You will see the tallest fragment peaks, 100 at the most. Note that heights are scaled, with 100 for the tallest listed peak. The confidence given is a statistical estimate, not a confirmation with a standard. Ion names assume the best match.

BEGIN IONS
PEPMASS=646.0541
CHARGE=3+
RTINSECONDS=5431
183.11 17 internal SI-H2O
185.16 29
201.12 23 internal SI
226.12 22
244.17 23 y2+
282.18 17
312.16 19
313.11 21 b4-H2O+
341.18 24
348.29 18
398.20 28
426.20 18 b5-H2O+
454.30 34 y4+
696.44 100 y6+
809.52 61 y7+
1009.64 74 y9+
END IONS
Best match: AGDSIVLSAISILGK[+57.0215]PLPK (prob. 0.40)
Neutral mass: 1935.140 Da

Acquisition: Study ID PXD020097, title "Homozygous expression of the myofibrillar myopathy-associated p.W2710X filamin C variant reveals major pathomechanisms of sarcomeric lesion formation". The sample under study is from Mus musculus. Conditions of this sample: material: soleus muscle fiber sarcoplasm, laser-microdissected; extract: tryptic digest. The protease used was trypsin. Instrument = Q Exactive.